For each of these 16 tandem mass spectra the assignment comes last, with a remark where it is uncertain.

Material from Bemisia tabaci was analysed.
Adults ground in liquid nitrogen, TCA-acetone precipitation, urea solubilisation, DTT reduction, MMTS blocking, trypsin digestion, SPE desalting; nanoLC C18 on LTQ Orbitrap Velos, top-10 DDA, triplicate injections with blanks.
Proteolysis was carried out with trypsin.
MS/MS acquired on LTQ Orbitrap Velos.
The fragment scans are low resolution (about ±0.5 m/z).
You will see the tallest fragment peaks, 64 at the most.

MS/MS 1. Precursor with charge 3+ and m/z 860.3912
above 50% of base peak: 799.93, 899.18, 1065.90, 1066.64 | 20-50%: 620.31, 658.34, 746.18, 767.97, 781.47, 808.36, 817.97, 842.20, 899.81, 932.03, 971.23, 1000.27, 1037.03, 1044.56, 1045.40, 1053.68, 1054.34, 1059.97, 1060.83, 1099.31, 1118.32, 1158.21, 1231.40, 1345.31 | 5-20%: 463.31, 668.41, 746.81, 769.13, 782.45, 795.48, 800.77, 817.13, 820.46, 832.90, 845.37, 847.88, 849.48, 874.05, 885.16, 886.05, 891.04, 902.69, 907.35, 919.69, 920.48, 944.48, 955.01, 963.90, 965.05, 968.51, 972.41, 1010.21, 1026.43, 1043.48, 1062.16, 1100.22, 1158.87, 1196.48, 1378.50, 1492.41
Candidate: LMNIPVIYVC(mmts)ENN(deam)GYGMGTSAER picked at isotope +1
P(correct): 50%
Runners-up: LMNIPVIYVC(mmts)ENNGYGMGTSAER picked at isotope +2 30%; LMNIPVIYVC(mmts)EN(deam)NGYGMGTSAER picked at isotope +1 10%
A deamidated peptide is hard to tell from a heavier isotope of the unmodified one.
Assignments for the leading candidate:
899.18 → y16^2
1053.68 → y19^2
808.36 → y8
781.47 → b7
971.23 → y9 or b17-H2O^2
620.31 → y6
817.97 → y15^2
795.48 → b14-H2O^2
944.48 → b8
782.45 → b7 iso1
1043.48 → b9
668.41 → b6

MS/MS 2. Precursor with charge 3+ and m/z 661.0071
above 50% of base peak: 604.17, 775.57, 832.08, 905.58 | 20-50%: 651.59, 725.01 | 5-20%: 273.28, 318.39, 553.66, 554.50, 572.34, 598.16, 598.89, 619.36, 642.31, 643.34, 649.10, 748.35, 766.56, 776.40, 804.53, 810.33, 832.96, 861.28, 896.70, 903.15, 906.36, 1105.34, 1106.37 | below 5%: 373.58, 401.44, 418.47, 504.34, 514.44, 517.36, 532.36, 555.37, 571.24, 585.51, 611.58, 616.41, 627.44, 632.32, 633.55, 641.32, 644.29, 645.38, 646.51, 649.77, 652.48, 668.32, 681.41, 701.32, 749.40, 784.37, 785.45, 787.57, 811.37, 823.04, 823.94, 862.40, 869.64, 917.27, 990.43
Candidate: GLFITINDKGHC(mmts)FDLLK picked at isotope +1
P(correct): 99%
Assignments:
775.57 → y13^2
604.17 → y15^3
832.08 → y14^2
905.58 → y15^2
725.01 → y12^2
804.53 → b14^2
318.39 → y5^2 or b3
598.89 → b11^2
532.36 → b5
784.37 → y6
627.44 → b6-H2O
668.32 → y11^2
645.38 → b6

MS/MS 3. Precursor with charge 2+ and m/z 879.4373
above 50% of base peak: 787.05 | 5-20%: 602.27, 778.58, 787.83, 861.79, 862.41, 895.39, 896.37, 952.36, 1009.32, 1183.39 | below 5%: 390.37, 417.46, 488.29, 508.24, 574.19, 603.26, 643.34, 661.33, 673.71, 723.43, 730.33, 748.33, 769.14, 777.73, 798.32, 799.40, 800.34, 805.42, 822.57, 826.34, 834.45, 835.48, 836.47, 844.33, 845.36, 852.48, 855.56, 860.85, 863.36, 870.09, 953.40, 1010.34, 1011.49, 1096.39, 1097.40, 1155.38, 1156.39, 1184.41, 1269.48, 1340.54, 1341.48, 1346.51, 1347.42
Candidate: IAPEYSSGGPPVNAGANR picked at isotope +1
P(correct): 99%
Assignments:
787.05 → y16^2 or b8-H2O
895.39 → y9
862.41 → b9
1009.32 → y11
602.27 → y6
896.37 → y9 iso1
1183.39 → y13
952.36 → y10
1096.39 → y12
1155.38 → b12
863.36 → b9 iso1
1010.34 → y11 iso1
1097.40 → y12 iso1
953.40 → y10 iso1
1184.41 → y13 iso1
1156.39 → b12 iso1
805.42 → b8
488.29 → y5
603.26 → y6 iso1

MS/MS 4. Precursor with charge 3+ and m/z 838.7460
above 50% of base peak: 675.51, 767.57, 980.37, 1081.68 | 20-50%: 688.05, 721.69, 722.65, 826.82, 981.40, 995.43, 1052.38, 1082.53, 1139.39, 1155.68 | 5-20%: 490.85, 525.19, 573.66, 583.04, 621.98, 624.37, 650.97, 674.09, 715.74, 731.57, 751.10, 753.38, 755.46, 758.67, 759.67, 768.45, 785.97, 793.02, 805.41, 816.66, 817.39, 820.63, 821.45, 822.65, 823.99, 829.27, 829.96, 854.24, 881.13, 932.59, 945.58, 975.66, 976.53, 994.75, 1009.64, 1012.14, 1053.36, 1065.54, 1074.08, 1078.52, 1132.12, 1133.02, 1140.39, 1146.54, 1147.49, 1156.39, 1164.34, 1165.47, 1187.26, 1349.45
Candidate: MNLHSHLFPSPLSGNQEVSAYGK picked at isotope +1
P(correct): 98%
Assignments:
767.57 → y15^2
980.37 → b8
675.51 → y13^2
1139.39 → y11
981.40 → b8 iso1
1052.38 → y10
995.43 → y9
688.05 → b12^2
1155.68 → b21^2
1146.54 → b21-H2O^2 or b10-H2O
881.13 → b16^2 or y8
1053.36 → y10 iso1
1140.39 → y11 iso1
945.58 → b17^2
1074.08 → b20^2
731.57 → b13^2
525.19 → y5
753.38 → y7
624.37 → y6
490.85 → b8^2
1009.64 → y19^2
1078.52 → y20^2

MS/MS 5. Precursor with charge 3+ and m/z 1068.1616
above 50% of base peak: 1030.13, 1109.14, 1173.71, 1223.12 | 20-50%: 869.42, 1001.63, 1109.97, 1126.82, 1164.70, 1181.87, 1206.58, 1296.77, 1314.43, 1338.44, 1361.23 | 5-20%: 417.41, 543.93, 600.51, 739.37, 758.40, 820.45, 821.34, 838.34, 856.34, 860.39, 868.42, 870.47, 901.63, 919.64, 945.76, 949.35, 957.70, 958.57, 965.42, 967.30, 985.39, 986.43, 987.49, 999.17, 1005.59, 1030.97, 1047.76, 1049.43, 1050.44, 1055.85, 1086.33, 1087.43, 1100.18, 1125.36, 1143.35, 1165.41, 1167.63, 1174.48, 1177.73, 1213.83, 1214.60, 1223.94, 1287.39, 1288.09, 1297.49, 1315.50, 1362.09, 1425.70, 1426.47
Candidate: STYEEFVEGTGSLEENTELPEGLKDWNK picked at isotope +1
P(correct): 90%
Assignments:
1109.14 → y20^2
1173.71 → y21^2
1030.13 → y18^2
1223.12 → y22^2
1296.77 → y23^2
1001.63 → y17^2
1164.70 → y21-H2O^2
1361.23 → y24^2
543.93 → y9^2
1100.18 → y20-H2O^2
1425.70 → y25^2
1086.33 → y9
1049.43 → b19-H2O^2
901.63 → y15^2
985.39 → b8
600.51 → y10^2
856.34 → b7
860.39 → y7
1287.39 → b12
838.34 → b7-H2O
967.30 → b8-H2O
1143.35 → b10
1087.43 → y9 iso1
986.43 → b8 iso1
1125.36 → b10-H2O
739.37 → b6-H2O

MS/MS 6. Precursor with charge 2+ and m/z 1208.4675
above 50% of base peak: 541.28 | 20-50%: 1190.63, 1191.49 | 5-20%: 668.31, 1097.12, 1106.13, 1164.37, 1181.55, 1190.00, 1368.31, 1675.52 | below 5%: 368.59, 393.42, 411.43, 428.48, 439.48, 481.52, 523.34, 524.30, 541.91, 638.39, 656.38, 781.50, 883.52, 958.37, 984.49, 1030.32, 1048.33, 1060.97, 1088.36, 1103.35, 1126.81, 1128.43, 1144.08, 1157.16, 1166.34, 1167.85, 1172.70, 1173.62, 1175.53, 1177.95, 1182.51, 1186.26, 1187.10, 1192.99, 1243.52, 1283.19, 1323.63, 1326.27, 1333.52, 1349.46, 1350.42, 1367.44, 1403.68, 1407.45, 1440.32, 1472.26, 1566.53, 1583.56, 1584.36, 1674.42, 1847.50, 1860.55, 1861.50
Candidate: GGYGGYGGYGSNGGYGSYGDYNSW picked at isotope +1
P(correct): 40%
Runners-up: GGYGGYGGYGSN(deam)GGYGSYGDYNSW 20%; something else 40%
A deamidated peptide is hard to tell from a heavier isotope of the unmodified one.
Assignments for the leading candidate:
1048.33 → y9
1030.32 → y9-H2O
1367.44 → b15
1350.42 → b15-NH3
1583.56 → y15
1349.46 → b15-H2O
1407.45 → b16-NH3
1566.53 → y15-NH3
958.37 → b11-H2O

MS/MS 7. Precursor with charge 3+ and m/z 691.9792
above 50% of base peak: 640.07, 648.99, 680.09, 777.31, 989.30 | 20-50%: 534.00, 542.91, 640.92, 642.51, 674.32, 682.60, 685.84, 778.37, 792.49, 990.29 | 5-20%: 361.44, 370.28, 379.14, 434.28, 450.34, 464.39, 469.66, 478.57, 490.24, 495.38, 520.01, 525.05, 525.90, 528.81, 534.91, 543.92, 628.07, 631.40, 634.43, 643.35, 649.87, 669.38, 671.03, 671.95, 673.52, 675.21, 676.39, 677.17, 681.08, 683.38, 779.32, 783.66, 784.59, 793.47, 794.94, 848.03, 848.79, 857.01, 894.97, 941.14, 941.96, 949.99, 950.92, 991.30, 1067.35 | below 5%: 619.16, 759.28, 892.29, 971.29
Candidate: QRGREEQAEPDGTEEGER picked at isotope +1
P(correct): 99%
Assignments:
648.99 → b11^2
777.31 → y7
640.07 → b11-H2O^2
989.30 → y9
542.91 → b9^2
534.00 → b9-H2O^2
778.37 → y7 iso1
990.29 → y9 iso1
685.84 → precursor-H2O^3
792.49 → b14^2
857.01 → b15^2
949.99 → b17^2
848.03 → b15-H2O^2
490.24 → y4
894.97 → y16^2
495.38 → y9^2
941.14 → b17-H2O^2
528.81 → b14^3
478.57 → b8^2
892.29 → y8
759.28 → y7-H2O
619.16 → y5

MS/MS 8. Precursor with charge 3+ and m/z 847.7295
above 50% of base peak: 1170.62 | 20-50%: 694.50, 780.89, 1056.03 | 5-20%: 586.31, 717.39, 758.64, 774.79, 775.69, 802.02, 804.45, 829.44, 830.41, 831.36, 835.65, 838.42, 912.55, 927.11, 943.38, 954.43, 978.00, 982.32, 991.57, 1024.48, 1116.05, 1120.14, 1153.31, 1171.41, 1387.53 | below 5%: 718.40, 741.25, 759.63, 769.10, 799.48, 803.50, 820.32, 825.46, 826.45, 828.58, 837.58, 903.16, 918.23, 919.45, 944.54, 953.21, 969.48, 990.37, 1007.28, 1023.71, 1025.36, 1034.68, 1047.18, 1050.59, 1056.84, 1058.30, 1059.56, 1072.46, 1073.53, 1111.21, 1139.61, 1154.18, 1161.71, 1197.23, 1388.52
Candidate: TVTQEEC(mmts)TSKPSMELLMYLYK picked at isotope +1
P(correct): 99%
Assignments:
1170.62 → y19^2
1056.03 → y17^2
780.89 → y19^3
694.50 → y11^2
927.11 → y15^2
991.57 → y16^2
774.79 → y19-H2O^3
830.41 → y6
1120.14 → y18^2
717.39 → y5
802.02 → y13^2
1387.53 → y11
758.64 → y12^2
1116.05 → b19^2
1153.31 → b10
586.31 → y4
831.36 → y6 iso1
912.55 → b16^2
978.00 → b17^2
943.38 → y7
1388.52 → y11 iso1
1059.56 → b18^2
1072.46 → y8
799.48 → b14^2
1154.18 → b10 iso1
944.54 → y7 iso1
718.40 → y5 iso1
1073.53 → y8 iso1

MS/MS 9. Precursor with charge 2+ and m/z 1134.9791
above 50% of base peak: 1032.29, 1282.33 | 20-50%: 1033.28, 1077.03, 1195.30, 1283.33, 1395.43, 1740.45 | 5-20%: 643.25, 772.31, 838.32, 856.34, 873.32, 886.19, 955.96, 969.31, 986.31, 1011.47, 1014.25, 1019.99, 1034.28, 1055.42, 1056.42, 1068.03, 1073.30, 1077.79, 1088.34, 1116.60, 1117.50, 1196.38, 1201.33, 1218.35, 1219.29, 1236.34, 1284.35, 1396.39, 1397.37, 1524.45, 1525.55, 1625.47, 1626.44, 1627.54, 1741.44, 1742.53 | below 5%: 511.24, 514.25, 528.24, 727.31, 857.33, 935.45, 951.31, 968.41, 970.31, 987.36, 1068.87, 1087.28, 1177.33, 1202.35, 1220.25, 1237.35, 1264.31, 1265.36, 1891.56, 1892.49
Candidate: DNQGIDTEISYPYEEHDDK picked at isotope +1
P(correct): 99%
Assignments:
1032.29 → y8
1282.33 → y10
1033.28 → y8 iso1
1283.33 → y10 iso1
1077.03 → y18^2
1195.30 → y9
1740.45 → y14
1395.43 → y11
1196.38 → y9 iso1
1396.39 → y11 iso1
1625.47 → y13 or b14
1741.44 → y14 iso1
1218.35 → b11-H2O
955.96 → y16^2
969.31 → b9-NH3
1524.45 → y12
1014.25 → y8-H2O
1236.34 → b11
772.31 → y6
1056.42 → b10-NH3
1019.99 → y17^2
986.31 → b9
873.32 → b8
1055.42 → b10-H2O
1525.55 → y12 iso1
1073.30 → b10
968.41 → b9-H2O
1892.49 → b16 iso1
1237.35 → b11 iso1
1177.33 → y9-H2O
970.31 → b9-NH3 iso1
1891.56 → b16
514.25 → y4
1265.36 → y10-NH3
987.36 → b9 iso1
1264.31 → y10-H2O

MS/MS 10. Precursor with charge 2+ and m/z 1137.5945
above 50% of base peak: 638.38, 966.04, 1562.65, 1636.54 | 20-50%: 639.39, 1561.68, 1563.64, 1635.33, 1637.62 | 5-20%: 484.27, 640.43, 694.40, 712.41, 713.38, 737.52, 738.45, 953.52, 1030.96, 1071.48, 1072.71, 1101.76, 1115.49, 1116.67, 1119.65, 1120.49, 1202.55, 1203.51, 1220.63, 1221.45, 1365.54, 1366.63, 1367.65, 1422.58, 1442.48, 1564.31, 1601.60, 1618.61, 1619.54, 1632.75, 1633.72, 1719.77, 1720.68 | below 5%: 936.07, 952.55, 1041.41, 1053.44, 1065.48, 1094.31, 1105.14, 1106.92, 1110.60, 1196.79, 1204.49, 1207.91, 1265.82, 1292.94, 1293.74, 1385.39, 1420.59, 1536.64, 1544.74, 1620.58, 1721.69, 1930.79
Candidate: DVEPISAPVYSYTN(deam)VPGPLVR
P(correct): 90%
Assignments:
1562.65 → y14
1636.54 → b15
966.04 → y18^2
638.38 → y6
1563.64 → y14 iso1
1637.62 → b15 iso1
639.39 → y6 iso1
1366.63 → y12
1030.96 → y19^2
1720.68 → y16
1619.54 → b15-NH3
712.41 → b7
1633.72 → y15
1203.51 → y11
1618.61 → b15-H2O
737.52 → y7
1422.58 → b13
1071.48 → b10
694.40 → b7-H2O
953.52 → y9
1367.65 → y12 iso1
484.27 → y4
1204.49 → y11 iso1
1544.74 → y14-H2O
1721.69 → y16 iso1
1053.44 → b10-H2O
1620.58 → b15-NH3 iso1
1930.79 → y18

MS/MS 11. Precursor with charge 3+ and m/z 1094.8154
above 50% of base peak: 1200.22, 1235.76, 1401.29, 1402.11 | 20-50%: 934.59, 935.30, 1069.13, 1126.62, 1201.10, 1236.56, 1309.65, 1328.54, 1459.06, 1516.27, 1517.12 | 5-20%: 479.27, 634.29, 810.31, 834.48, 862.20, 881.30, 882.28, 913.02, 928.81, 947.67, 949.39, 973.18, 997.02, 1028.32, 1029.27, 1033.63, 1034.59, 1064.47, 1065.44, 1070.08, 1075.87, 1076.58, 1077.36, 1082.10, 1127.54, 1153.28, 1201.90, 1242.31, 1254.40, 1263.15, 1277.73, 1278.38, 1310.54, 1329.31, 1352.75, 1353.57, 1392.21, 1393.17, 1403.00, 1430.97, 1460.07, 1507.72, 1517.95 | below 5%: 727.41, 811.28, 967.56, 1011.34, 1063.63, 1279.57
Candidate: C(mmts)VDDPSFAFDANQTSESN(deam)KLDDTVTIGDTK picked at isotope +2
P(correct): 45%
Runners-up: C(mmts)VDDPSFAFDANQTSESNKLDDTVTIGDTK picked at isotope +3 40%; something else 15%
A deamidated peptide is hard to tell from a heavier isotope of the unmodified one.
Assignments for the leading candidate:
1235.76 → y23^2
1200.22 → y22^2
1517.12 → b28^2 or y28^2
1309.65 → y24^2
1328.54 → b12
1459.06 → y27^2
973.18 → y27^3
881.30 → b8
913.02 → y17^2
1028.32 → b9
1507.72 → y14
834.48 → y8
1064.47 → y10
479.27 → b4
949.39 → y9
810.31 → b7
634.29 → y6
882.28 → b8 iso1
1065.44 → y10 iso1
1029.27 → b9 iso1

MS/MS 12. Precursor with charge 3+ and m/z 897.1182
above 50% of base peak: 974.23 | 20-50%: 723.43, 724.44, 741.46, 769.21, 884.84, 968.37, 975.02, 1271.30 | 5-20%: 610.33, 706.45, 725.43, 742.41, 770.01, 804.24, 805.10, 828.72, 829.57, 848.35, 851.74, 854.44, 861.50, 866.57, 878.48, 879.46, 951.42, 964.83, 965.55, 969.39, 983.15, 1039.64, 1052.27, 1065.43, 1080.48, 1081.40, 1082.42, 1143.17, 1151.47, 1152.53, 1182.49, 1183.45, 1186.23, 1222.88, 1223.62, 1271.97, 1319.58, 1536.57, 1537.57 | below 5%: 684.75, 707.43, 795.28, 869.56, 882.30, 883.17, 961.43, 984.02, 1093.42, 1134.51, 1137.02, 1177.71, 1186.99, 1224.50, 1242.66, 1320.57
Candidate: QASINAGVPIEAPAWTINMLC(mmts)GSGLK picked at isotope +2
P(correct): 80%
Runners-up: QASINAGVPIEAPAWTIN(deam)MLC(mmts)GSGLK picked at isotope +1 5%; something else 15%
A deamidated peptide is hard to tell from a heavier isotope of the unmodified one.
Assignments for the leading candidate:
974.23 → y18^2
769.21 → y14^2
741.46 → b8
1271.30 → b25^2 or y25-H2O^2
724.44 → b8-NH3
723.43 → y7
968.37 → y9
983.15 → b19^2
1151.47 → b12
969.39 → y9 iso1
1081.40 → y10
1039.64 → b20^2
610.33 → y6
742.41 → b8 iso1
1182.49 → y11
1186.23 → b23^2
854.44 → y8
1080.48 → b11
725.43 → b8-NH3 iso1
1183.45 → y11 iso1
1152.53 → b12 iso1
1082.42 → y10 iso1
1536.57 → y14
1319.58 → b14
1134.51 → b12-NH3
1320.57 → b14 iso1

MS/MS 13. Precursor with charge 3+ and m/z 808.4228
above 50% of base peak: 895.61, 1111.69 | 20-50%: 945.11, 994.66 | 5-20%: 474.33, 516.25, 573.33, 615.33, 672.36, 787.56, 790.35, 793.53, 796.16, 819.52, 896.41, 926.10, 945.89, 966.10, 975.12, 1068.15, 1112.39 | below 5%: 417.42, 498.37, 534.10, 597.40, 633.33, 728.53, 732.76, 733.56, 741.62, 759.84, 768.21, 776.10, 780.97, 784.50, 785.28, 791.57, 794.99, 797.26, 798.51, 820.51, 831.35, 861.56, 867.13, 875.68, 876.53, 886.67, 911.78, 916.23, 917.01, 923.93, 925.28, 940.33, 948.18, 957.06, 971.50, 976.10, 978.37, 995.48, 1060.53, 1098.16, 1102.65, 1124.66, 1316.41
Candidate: TVSFVVPVEGKEDSEFVVGLER picked at isotope +1
P(correct): 99%
Assignments:
1111.69 → y20^2
895.61 → y16^2
945.11 → y17^2
994.66 → y18^2 or b19-H2O^2
1068.15 → y19^2
975.12 → b18^2
474.33 → y4
573.33 → y5
966.10 → b18-H2O^2
819.52 → y7
672.36 → y6
820.51 → y7 iso1
633.33 → b6
1124.66 → b21^2

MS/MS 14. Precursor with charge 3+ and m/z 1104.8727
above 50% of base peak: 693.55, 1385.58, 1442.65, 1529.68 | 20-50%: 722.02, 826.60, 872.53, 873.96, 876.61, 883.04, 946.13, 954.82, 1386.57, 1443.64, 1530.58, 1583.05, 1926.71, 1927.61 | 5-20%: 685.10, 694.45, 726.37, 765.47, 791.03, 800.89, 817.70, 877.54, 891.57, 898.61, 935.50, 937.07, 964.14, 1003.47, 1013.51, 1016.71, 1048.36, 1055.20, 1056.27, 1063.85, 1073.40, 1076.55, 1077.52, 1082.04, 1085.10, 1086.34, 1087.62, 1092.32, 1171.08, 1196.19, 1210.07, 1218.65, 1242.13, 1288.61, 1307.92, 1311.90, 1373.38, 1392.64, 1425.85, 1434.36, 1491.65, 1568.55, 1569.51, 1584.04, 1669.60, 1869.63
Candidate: APADIVAAC(mmts)HNSADSVTISGPPDSIANFVNALK picked at isotope +1
P(correct): 90%
Assignments:
693.55 → y13^2
1385.58 → y13
1442.65 → y14
1529.68 → y15
1386.57 → y13 iso1
826.60 → b17-H2O^2
1443.64 → y14 iso1
954.82 → b20-H2O^2
883.04 → b18-H2O^2
1530.58 → y15 iso1
1926.71 → b20
722.02 → y14^2
1927.61 → b20 iso1
1583.05 → b32^2
872.53 → y17^2
876.61 → y8
1092.32 → b11-NH3
1218.65 → b25^2 or y24-H2O^2
935.50 → b19^2
1434.36 → b29^2
1568.55 → b16
1076.55 → y10
765.47 → y15^2
1569.51 → b16 iso1
1373.38 → y27^2
877.54 → y8 iso1
1288.61 → y12
1869.63 → b19
964.14 → b20^2
1003.47 → b21-H2O^2
1669.60 → b17

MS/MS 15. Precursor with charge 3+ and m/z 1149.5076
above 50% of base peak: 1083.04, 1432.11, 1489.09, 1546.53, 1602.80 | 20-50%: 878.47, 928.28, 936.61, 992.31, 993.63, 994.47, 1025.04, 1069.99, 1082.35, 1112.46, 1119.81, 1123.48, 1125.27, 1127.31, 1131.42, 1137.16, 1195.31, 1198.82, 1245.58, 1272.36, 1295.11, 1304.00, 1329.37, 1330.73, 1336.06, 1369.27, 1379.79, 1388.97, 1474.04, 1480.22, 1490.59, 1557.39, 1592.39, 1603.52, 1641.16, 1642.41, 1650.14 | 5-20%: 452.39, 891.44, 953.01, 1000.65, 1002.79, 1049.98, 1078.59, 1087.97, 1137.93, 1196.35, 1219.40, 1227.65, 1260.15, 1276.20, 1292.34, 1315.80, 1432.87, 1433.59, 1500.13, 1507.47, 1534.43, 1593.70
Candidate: QLIDLSEQELLDC(mmts)DKVDLGC(mmts)MGGWMEDAVK picked at isotope +1
P(correct): 80%
Runners-up: QLIDLSEQ(deam)ELLDC(mmts)DKVDLGC(mmts)MGGWMEDAVK 10%; Q(deam)LIDLSEQELLDC(mmts)DKVDLGC(mmts)MGGWMEDAVK 5%
A deamidated peptide is hard to tell from a heavier isotope of the unmodified one.
Assignments for the leading candidate:
1432.11 → y25^2
1546.53 → b13 or y27^2
1489.09 → y26^2
1602.80 → y28^2
1650.14 → b29^2
1329.37 → y12
1388.97 → y24^2
992.31 → y9
1123.48 → y10
1557.39 → y14
1272.36 → y11
1082.35 → y19^2
1025.04 → y18^2
878.47 → y7
1195.31 → y21^2
1641.16 → b29-H2O^2
1002.79 → b17^2
1260.15 → y22^2
1087.97 → b19^2
1593.70 → y28-H2O^2
1049.98 → b18-H2O^2
1078.59 → b19-H2O^2
1507.47 → b26^2
1227.65 → b21^2

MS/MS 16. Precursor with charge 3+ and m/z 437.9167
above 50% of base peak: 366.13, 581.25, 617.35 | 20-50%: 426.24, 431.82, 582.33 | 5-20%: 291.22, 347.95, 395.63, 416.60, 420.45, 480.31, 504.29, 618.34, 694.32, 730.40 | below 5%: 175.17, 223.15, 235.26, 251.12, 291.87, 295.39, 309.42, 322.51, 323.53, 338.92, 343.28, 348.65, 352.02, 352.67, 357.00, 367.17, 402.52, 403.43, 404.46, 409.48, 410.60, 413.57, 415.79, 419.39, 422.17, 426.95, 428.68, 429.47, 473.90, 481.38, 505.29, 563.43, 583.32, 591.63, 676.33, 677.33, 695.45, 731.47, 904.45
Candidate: KFIDIITDFAK picked at isotope +1
P(correct): 99%
Assignments:
581.25 → y5
617.35 → b5
366.13 → b6^2
582.33 → y5 iso1
431.82 → precursor-H2O^3
618.34 → b5 iso1
347.95 → y6^2
395.63 → y7-NH3^2 or y7-H2O^2
504.29 → b4
416.60 → b7^2
291.22 → y5^2
480.31 → y4
730.40 → b6
694.32 → y6
505.29 → b4 iso1
676.33 → y6-H2O
731.47 → b6 iso1
404.46 → y7^2
481.38 → y4 iso1
695.45 → y6 iso1
677.33 → y6-H2O iso1